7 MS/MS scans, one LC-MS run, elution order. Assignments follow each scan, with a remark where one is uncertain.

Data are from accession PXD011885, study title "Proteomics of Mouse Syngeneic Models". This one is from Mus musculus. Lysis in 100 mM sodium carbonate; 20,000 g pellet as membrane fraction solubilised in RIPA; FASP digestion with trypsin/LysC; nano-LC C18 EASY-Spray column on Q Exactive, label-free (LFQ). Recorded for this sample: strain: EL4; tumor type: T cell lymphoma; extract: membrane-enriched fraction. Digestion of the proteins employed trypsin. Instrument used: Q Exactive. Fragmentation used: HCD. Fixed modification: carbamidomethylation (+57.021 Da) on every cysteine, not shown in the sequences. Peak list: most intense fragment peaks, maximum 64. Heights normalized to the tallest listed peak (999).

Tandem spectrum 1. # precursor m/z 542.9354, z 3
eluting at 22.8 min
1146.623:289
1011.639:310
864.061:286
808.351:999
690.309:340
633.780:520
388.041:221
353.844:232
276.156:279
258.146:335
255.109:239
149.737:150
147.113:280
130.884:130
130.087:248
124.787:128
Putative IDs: no peptide assigned

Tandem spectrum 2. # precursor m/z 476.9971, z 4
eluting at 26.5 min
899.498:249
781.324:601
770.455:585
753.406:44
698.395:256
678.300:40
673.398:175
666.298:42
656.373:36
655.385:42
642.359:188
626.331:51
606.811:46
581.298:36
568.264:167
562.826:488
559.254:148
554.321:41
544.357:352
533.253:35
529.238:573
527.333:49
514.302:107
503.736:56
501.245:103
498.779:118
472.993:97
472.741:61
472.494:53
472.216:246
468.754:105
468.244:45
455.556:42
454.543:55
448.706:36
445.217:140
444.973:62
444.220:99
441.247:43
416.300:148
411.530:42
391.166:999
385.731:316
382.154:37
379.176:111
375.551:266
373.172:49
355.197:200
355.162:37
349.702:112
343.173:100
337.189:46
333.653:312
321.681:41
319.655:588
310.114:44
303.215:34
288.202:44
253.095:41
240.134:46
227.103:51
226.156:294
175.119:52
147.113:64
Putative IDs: not identified

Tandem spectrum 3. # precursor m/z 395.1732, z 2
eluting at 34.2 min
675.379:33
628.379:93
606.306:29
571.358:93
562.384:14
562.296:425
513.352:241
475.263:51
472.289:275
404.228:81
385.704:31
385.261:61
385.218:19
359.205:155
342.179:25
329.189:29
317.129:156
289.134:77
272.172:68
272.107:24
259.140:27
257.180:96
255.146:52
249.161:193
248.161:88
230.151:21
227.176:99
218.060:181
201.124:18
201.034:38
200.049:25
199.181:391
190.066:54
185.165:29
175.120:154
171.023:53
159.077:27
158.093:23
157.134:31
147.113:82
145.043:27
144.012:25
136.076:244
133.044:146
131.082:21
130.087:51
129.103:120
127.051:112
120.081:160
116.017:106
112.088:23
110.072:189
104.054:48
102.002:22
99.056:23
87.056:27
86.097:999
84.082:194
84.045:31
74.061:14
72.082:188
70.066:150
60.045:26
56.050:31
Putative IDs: unassigned

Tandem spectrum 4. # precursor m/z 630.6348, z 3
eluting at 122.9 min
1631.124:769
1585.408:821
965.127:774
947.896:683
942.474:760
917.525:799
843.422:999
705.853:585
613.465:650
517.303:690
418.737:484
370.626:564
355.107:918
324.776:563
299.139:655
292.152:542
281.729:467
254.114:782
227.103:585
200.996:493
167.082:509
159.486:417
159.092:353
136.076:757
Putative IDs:
* QMPSFPEMVYYIQEK	50%
Fragment ions:
843.422 → y6
136.076 → immonium Y
517.303 → y4

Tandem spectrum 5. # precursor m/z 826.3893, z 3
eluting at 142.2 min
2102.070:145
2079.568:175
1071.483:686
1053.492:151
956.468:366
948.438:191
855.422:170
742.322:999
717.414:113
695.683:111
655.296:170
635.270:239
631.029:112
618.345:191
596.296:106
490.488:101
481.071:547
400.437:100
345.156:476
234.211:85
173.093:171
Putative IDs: unidentified

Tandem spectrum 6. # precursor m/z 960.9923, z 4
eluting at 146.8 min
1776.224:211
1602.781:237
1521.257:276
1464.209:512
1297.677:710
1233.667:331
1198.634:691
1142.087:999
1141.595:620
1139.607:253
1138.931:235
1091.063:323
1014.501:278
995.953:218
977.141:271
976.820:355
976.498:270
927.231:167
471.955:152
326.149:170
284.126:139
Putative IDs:
* VVDNPIYLSDMGAALTGAESHELQDVLEETNILKR	60%
Fragment ions:
1142.087 → y20++ isotope
1297.677 → y24++
1141.595 → y20++
1464.209 → y27++
1233.667 → y22++
1091.063 → y19++
976.498 → y27+++

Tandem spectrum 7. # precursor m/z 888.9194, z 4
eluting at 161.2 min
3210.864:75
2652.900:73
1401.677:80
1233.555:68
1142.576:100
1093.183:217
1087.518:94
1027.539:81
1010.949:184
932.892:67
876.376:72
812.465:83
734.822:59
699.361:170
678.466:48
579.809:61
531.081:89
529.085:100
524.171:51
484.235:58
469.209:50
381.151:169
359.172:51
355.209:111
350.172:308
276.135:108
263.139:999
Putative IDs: not identified